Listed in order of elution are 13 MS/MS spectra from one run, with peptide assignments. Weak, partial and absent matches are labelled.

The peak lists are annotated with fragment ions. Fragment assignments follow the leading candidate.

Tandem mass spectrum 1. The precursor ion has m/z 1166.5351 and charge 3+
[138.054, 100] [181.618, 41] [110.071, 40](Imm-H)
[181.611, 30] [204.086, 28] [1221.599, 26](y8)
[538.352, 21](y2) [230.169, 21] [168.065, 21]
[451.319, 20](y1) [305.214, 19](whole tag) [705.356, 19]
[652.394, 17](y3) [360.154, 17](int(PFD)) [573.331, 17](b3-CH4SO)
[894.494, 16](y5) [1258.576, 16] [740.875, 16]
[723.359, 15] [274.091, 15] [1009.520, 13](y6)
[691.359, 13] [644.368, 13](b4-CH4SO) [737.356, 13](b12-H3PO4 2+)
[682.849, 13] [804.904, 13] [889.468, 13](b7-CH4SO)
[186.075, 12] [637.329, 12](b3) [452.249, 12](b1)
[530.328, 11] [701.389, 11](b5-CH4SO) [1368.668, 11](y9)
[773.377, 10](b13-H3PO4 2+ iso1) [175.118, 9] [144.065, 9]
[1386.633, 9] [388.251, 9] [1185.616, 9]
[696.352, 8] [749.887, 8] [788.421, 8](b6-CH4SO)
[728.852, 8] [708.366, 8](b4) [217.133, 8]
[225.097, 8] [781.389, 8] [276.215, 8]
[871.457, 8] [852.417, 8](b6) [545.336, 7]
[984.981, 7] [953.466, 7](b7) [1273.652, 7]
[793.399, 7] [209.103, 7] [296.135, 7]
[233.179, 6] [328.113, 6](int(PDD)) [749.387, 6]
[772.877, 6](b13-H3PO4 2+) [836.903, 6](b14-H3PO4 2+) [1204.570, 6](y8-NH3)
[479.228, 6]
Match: (tmtpro)-M(ox)GQAGSTISNS(ph)HAQPFDFPDDNQNSK(tmtpro) (50%) or (tmtpro)-M(ox)GQAGSTIS(ph)NSHAQPFDFPDDNQNSK(tmtpro) (45%)
The fragments leave the site open.
Measured neutral mass: 3496.583 Da

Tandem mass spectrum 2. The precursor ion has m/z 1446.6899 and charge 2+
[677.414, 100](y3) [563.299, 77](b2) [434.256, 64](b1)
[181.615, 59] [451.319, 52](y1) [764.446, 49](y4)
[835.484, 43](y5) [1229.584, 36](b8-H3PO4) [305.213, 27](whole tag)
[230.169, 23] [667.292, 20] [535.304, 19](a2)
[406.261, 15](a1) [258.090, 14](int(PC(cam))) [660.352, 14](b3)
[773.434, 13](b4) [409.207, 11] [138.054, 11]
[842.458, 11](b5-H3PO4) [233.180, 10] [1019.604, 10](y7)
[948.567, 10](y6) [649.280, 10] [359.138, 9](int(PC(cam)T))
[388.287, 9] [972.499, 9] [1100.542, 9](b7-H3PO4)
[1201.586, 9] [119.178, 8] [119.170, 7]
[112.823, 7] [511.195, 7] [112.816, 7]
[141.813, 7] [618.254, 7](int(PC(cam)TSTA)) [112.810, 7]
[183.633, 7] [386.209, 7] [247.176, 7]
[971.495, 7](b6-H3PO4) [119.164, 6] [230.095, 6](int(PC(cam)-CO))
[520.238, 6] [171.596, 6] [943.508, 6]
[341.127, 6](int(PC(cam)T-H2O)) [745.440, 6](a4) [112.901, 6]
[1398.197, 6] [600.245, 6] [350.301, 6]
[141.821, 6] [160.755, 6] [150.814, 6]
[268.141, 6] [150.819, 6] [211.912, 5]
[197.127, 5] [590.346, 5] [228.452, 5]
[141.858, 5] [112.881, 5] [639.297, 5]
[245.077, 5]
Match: (tmtpro)-EEPLS(ph)EEEPC(cam)TSTAIASPEK(tmtpro) (95%)
PTMs: a TMTpro tag on the N-terminus, phosphorylation on S5, carbamidomethylation on C10 and a TMTpro tag on K20
Mass error: +0.3 ppm
Intensity explained: 62%
Measured neutral mass: 2891.365 Da

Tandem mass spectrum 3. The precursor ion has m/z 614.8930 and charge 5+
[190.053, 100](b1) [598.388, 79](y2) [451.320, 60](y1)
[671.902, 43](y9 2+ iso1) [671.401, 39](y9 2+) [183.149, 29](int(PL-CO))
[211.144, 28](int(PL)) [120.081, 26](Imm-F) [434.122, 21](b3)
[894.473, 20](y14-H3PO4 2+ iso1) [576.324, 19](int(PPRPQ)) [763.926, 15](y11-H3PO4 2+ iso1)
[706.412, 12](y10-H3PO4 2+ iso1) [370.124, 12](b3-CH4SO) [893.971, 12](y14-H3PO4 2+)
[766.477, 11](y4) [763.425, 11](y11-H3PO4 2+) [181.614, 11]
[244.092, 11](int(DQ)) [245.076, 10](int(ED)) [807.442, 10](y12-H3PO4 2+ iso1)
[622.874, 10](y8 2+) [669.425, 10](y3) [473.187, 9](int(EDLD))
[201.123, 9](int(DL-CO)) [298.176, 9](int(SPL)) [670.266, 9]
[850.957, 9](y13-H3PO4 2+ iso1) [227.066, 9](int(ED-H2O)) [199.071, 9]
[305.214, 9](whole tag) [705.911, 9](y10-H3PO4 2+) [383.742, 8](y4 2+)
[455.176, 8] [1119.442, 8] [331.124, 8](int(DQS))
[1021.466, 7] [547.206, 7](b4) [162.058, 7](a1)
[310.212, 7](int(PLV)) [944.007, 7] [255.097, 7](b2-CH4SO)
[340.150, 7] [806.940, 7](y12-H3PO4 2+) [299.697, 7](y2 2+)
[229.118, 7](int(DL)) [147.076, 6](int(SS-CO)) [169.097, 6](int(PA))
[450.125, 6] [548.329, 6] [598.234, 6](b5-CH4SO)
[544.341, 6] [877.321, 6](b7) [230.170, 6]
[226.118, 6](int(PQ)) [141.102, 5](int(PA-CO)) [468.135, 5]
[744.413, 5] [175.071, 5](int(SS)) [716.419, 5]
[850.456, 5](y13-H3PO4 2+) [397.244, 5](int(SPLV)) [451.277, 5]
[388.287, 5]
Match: (ac)-M(ox)EDLDQSPLVSSSDS(ph)PPRPQPAFK(tmtpro) (98%)
PTMs: acetylation on the N-terminus, oxidation on M1, phosphorylation on S15 and a TMTpro tag on K24
Mass error: -1.3 ppm
Intensity explained: 87%
Measured neutral mass: 3069.429 Da

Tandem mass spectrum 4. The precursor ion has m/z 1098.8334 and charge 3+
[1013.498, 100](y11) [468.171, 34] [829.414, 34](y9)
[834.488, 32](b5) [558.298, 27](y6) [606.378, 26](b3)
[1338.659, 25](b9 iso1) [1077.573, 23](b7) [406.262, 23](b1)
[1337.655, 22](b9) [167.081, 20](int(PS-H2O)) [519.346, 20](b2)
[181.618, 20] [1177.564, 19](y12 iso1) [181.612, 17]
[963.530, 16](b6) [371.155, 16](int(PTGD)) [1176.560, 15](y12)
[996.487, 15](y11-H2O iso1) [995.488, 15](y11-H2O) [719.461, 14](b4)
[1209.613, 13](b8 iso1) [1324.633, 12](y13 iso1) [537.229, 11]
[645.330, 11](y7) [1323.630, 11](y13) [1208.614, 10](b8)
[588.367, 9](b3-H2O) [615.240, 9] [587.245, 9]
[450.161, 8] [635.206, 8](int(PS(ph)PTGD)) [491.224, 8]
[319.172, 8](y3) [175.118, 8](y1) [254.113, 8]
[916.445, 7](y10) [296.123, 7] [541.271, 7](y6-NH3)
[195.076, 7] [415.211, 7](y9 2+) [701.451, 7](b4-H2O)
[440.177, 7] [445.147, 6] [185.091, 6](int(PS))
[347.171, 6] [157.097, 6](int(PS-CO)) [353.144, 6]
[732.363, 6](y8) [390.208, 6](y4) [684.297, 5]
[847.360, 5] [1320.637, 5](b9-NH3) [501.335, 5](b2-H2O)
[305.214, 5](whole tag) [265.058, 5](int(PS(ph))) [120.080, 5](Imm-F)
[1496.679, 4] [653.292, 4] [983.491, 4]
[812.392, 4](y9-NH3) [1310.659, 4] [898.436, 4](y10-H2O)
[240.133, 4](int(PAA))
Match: (tmtpro)-TISIDENMEPS(ph)PTGDFYPSPSSPAAGSR (85%) or (tmtpro)-TISIDENMEPSPT(ph)GDFYPSPSSPAAGSR (15%)
The fragments leave the site open.
PTMs: a TMTpro tag on the N-terminus and phosphorylation on S11
Mass error: +0.7 ppm
Intensity explained: 77%
Measured neutral mass: 3293.478 Da

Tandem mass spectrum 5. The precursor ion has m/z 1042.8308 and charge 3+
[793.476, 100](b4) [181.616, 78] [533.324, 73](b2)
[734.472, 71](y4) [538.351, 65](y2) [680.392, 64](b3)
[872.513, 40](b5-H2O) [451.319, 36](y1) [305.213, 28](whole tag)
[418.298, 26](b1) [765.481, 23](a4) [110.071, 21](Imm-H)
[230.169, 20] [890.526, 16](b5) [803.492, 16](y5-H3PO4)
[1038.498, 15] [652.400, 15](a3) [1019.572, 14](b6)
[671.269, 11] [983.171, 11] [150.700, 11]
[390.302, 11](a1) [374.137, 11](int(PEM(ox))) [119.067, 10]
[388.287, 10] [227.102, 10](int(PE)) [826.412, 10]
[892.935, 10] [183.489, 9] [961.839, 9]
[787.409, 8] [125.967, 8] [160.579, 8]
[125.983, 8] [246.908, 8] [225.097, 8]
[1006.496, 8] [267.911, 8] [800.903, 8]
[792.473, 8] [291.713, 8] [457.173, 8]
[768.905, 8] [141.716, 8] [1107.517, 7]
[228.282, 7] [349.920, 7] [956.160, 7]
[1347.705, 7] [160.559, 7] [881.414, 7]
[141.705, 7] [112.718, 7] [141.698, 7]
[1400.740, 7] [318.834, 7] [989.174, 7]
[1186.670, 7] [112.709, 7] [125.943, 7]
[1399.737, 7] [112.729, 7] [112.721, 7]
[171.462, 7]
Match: (tmtpro)-LDFLPEM(ox)M(ox)VDHC(cam)SLNSS(ph)PVSK(tmtpro) (90%)
PTMs: a TMTpro tag on the N-terminus, oxidation on M7, oxidation on M8, carbamidomethylation on C12, phosphorylation on S17 and a TMTpro tag on K21
Mass error: -2.1 ppm
Intensity explained: 58%
Measured neutral mass: 3125.471 Da

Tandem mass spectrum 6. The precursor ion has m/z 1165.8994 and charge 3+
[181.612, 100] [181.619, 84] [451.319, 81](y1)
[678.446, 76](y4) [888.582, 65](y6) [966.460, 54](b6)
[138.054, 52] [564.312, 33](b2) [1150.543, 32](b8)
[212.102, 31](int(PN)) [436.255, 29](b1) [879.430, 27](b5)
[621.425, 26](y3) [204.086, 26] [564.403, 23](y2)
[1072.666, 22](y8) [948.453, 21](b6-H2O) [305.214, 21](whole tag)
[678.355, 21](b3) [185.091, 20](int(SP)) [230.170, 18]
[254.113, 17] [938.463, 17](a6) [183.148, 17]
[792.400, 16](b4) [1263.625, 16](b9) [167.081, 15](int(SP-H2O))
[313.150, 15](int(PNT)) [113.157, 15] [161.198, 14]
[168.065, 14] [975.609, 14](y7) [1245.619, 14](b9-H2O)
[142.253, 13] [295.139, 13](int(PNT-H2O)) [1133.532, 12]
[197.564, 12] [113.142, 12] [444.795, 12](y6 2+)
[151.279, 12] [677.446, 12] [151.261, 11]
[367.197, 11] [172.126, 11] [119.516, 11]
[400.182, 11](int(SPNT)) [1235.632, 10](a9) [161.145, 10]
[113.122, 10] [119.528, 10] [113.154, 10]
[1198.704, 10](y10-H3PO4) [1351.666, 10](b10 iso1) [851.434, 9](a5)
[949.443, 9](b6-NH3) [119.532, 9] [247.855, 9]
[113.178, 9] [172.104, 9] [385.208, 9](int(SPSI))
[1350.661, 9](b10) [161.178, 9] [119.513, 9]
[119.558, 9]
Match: (tmtpro)-MQNNSSPSISPNTSFTSDGS(ph)PSPLGGIK(tmtpro) (85%) or (tmtpro)-MQNNSSPSISPNTSFTS(ph)DGSPSPLGGIK(tmtpro) (5%)
The fragments leave the site open.
PTMs: a TMTpro tag on the N-terminus, phosphorylation on S20 and a TMTpro tag on K28
Mass error: -3.5 ppm
Intensity explained: 58%
Measured neutral mass: 3494.676 Da

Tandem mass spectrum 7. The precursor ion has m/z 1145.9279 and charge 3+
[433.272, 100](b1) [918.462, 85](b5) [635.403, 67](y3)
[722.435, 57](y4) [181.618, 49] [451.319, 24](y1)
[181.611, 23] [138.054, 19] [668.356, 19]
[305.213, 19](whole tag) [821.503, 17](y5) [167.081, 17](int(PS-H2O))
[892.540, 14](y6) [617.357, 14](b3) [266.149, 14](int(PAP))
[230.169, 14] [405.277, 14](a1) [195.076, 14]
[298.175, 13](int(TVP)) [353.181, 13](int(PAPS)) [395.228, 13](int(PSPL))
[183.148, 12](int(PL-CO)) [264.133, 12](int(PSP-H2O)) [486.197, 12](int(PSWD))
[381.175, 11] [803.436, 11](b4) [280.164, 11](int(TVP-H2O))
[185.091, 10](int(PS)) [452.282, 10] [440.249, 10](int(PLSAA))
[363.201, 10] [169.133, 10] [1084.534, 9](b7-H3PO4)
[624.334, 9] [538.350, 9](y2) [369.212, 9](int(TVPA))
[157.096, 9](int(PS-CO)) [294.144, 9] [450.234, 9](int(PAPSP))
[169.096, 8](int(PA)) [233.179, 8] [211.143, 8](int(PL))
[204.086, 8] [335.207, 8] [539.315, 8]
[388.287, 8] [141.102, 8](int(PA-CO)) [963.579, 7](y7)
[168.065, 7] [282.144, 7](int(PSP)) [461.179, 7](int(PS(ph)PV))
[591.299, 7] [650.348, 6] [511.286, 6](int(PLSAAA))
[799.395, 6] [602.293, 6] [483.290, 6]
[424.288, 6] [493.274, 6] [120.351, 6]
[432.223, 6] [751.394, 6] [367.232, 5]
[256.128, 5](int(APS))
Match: (tmtpro)-QPSWDPS(ph)PVSSTVPAPSPLSAAAVSPSK(tmtpro) (85%)
PTMs: a TMTpro tag on the N-terminus, phosphorylation on S7 and a TMTpro tag on K28
Mass error: -0.0 ppm
Intensity explained: 68%
Measured neutral mass: 3434.762 Da

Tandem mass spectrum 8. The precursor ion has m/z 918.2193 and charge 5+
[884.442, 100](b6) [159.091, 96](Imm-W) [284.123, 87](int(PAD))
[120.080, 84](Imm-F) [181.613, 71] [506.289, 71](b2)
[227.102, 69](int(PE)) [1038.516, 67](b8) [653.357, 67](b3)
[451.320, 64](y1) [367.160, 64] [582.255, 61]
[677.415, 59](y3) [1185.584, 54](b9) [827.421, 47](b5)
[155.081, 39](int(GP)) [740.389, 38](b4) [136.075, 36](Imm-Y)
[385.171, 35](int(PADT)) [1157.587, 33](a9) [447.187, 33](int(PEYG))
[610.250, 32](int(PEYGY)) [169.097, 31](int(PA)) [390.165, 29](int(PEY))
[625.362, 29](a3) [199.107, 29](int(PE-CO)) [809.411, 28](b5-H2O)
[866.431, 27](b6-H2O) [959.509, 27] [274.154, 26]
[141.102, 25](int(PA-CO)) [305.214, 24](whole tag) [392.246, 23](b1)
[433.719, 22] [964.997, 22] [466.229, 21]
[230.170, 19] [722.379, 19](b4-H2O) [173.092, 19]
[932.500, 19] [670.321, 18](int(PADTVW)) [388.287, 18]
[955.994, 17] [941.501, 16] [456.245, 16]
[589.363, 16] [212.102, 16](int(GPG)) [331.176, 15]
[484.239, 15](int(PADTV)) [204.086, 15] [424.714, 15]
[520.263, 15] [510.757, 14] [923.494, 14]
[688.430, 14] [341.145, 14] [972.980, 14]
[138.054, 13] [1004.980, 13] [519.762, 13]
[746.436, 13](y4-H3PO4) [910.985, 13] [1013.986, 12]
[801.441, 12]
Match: (tmtpro)-SNFSSGPGFPEYGYPADTVWPAM(ox)EQVSSRPT(ph)S(ph)PEK(tmtpro) (20%) or (tmtpro)-SNFSSGPGFPEYGYPADTVWPAM(ox)EQVS(ph)SRPTS(ph)PEK(tmtpro) (20%) or (tmtpro)-SNFSSGPGFPEYGYPADTVWPAM(ox)EQVSS(ph)RPTS(ph)PEK(tmtpro) (15%) or (tmtpro)-SNFSSGPGFPEY(ph)GYPADTVWPAM(ox)EQVSSRPTS(ph)PEK(tmtpro) (10%)
The fragments leave the site open.
Measured neutral mass: 4586.060 Da

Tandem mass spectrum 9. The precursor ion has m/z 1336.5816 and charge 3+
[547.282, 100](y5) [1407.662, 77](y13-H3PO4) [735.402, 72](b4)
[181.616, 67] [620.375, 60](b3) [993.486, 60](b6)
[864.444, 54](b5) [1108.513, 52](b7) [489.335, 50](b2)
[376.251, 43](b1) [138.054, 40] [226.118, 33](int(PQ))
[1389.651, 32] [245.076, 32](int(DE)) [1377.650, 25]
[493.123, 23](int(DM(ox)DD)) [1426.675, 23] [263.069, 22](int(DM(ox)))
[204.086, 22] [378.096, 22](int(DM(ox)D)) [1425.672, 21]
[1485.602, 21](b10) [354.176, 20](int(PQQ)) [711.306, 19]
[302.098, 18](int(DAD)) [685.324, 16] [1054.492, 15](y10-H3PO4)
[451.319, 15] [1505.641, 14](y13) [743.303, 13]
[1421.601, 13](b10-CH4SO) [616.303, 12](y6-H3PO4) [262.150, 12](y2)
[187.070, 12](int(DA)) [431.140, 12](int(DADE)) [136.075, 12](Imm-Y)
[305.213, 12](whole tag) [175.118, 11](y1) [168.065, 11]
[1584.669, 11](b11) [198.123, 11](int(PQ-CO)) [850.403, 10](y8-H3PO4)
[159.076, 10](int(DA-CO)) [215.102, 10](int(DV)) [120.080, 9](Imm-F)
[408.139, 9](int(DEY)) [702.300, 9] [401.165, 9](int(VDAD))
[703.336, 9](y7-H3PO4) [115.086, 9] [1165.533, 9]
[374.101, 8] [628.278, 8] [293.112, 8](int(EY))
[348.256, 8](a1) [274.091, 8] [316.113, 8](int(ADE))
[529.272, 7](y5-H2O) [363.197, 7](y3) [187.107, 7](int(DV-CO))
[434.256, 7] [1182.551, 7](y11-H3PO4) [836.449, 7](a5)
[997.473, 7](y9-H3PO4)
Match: (tmtpro)-ALMDEEDM(ox)DDVVDADEYLIPQQGFFSS(ph)PSTSR (95%)
PTMs: a TMTpro tag on the N-terminus, oxidation on M8 and phosphorylation on S27
Mass error: -2.7 ppm
Intensity explained: 74%
Measured neutral mass: 4006.723 Da

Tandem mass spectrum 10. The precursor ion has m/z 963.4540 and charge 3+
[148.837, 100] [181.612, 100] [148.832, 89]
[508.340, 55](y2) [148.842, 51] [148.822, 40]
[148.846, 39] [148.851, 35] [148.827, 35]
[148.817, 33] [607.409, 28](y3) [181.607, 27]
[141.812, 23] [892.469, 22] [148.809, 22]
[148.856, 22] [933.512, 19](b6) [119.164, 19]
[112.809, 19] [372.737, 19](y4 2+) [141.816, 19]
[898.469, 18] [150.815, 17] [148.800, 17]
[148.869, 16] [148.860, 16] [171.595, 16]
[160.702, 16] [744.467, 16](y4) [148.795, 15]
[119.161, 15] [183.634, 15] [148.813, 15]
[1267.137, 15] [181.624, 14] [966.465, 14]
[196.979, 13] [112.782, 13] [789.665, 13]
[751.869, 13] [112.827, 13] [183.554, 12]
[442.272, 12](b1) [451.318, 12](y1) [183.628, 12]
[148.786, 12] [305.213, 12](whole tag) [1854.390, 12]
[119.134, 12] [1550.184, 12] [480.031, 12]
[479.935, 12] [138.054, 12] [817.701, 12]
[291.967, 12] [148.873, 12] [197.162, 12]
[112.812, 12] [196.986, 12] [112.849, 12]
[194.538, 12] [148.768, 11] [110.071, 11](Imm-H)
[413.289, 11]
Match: (tmtpro)-HTFSGVAS(ph)VES(ph)SSGEAFHVGK(tmtpro) (15%) or (tmtpro)-HTFSGVAS(ph)VESS(ph)SGEAFHVGK(tmtpro) (15%) or (tmtpro)-HTFSGVAS(ph)VESSS(ph)GEAFHVGK(tmtpro) (10%) or (tmtpro)-HT(ph)FS(ph)GVASVESSSGEAFHVGK(tmtpro) (10%)
The fragments leave the site open.
Measured neutral mass: 2887.340 Da

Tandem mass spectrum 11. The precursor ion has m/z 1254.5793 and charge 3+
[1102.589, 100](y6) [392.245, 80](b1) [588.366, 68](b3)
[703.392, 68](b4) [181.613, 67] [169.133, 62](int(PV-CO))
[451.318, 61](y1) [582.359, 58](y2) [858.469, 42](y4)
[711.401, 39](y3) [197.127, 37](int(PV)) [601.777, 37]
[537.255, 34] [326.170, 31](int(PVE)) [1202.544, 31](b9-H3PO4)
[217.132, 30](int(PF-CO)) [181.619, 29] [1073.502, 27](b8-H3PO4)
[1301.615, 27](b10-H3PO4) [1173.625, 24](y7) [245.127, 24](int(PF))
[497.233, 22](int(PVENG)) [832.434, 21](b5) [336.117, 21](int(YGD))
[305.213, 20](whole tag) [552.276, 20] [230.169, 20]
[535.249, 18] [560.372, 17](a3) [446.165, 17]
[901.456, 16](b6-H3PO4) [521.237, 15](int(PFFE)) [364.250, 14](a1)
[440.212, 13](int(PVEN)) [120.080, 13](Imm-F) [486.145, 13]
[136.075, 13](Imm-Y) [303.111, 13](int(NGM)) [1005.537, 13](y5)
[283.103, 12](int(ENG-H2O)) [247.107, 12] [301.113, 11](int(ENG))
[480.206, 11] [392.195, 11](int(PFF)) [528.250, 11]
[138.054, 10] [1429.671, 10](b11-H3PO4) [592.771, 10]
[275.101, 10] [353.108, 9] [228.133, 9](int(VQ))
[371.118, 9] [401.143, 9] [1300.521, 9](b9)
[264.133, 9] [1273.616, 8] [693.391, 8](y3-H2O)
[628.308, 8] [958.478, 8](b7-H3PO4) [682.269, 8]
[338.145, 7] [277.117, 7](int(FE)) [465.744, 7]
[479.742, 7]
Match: (tmtpro)-SPVDES(ph)GDEVQYGDVPVENGMAPFFEMK(tmtpro) (99%)
PTMs: a TMTpro tag on the N-terminus, phosphorylation on S6 and a TMTpro tag on K28
Mass error: -0.4 ppm
Intensity explained: 74%
Measured neutral mass: 3760.716 Da

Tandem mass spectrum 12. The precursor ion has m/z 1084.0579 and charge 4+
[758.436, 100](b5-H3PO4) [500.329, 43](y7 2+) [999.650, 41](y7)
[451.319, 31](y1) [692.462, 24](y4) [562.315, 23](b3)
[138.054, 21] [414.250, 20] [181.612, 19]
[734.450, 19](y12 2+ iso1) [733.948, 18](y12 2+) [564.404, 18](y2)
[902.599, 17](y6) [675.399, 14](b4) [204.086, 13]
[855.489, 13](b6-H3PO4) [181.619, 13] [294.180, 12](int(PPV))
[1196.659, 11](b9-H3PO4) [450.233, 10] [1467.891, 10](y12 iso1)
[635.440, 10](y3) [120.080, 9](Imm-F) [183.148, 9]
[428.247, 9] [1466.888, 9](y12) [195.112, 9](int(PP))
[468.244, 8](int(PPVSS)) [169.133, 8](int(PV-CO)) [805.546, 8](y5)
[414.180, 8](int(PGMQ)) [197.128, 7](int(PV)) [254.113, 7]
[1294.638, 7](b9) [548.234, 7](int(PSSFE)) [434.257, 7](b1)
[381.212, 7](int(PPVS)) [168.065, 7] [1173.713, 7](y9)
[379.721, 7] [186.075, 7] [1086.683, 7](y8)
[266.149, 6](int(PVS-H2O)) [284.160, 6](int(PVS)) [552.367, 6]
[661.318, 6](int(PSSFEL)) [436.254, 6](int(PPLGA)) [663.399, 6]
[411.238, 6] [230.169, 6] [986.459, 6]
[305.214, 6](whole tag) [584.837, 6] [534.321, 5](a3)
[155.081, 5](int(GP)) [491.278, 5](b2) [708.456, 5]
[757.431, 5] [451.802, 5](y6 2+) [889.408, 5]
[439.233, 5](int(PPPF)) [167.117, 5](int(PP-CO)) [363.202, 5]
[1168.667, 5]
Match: (tmtpro)-EGALT(ph)PPPFPSSFELAQENGPGMQPPVSSPPLGALK(tmtpro) (90%)
PTMs: a TMTpro tag on the N-terminus, phosphorylation on T5 and a TMTpro tag on K36
Mass error: -0.3 ppm
Intensity explained: 74%
Measured neutral mass: 4332.202 Da

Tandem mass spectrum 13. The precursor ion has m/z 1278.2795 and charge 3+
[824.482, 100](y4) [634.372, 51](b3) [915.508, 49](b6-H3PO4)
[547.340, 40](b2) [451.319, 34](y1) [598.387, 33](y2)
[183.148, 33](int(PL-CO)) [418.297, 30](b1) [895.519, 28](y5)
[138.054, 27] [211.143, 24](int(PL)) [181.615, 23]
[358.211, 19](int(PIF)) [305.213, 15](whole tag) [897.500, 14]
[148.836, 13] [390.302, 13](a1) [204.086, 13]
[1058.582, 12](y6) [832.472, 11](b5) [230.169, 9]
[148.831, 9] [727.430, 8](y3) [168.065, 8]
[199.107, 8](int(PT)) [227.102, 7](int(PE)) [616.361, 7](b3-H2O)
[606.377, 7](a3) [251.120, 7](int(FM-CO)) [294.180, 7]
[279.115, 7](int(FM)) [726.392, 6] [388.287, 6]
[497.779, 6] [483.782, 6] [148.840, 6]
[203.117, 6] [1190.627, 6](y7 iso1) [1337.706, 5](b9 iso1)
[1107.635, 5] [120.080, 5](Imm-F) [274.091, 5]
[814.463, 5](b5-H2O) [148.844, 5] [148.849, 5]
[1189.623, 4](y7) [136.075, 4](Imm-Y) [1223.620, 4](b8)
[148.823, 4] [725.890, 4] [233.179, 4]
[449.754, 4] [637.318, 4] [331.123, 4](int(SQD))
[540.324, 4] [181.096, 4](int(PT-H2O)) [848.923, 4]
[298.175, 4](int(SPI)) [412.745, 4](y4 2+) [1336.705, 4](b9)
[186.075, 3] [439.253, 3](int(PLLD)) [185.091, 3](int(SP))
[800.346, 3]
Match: (tmtpro)-LESPTT(ph)PLLDDMDGSQDSPIFMYAPEFK(tmtpro) (95%)
PTMs: a TMTpro tag on the N-terminus, phosphorylation on T6 and a TMTpro tag on K28
Mass error: +0.1 ppm
Intensity explained: 74%
Measured neutral mass: 3831.817 Da

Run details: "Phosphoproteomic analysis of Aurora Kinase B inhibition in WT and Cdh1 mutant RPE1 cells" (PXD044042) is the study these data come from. Source organism: Homo sapiens. Conditions of this sample: strain: RPE1; material: cells; tmt mix: wild type and Cdh1 mutant, barasertib and untreated. For digestion, trypsin was used. MS2 spectra: HCD, acquired on Orbitrap Eclipse.